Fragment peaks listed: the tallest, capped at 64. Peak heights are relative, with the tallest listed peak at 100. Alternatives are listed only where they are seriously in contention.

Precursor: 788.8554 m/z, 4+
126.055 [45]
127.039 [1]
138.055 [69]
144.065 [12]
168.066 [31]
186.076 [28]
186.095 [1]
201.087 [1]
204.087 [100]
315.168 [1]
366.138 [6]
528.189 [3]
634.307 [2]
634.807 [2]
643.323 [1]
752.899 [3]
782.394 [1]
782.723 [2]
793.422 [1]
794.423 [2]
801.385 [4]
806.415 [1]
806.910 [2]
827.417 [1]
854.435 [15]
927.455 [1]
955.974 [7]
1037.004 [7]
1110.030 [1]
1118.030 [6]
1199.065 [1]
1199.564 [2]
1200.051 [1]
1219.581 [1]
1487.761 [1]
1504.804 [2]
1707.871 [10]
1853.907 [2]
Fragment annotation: -
Proposed sequence: not identified

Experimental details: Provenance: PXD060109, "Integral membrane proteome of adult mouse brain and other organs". Source organism: Mus musculus. Sample details: genotype: wild type; material: kidney; extract: integral membrane fraction (carbonate-extracted); time: adult. The protease here was trypsin.